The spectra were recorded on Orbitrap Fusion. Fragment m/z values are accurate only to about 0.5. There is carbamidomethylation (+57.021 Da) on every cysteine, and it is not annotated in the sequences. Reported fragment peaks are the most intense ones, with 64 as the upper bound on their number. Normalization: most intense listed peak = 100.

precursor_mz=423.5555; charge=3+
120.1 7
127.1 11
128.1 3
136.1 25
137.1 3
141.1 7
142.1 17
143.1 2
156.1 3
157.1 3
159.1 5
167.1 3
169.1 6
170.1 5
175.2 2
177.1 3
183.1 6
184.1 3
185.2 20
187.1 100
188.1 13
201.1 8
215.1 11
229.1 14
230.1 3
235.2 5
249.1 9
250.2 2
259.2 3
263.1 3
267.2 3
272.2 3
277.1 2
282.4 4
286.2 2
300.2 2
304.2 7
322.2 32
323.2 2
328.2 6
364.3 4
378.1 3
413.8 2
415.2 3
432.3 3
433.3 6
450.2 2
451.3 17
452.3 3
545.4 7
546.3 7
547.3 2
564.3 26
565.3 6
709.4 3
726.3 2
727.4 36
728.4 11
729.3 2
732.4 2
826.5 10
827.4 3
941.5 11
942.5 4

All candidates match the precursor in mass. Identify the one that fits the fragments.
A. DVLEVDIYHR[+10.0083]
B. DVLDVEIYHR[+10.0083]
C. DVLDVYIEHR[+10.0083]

The answer is DVLDVYIEHR[+10.0083], option C. In terms of matched b and y ions, the counts are 5 for A, 9 for B and 12 for C.

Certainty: near certain
Annotation: 136.1 immonium Y | 185.2 y1 | 187.1 a2 | 215.1 b2 | 300.2 a3 | 304.2 y2-H2O | 322.2 y2 | 328.2 b3 | 364.3 y5(2+) | 433.3 y3-H2O | 451.3 y3 | 452.3 y3 M+1 | 546.3 y4-H2O | 547.3 y4-H2O M+1 | 564.3 y4 | 565.3 y4 M+1 | 709.4 y5-H2O | 727.4 y5 | 728.4 y5 M+1 | 826.5 y6 | 827.4 y6 M+1 | 941.5 y7 | 942.5 y7 M+1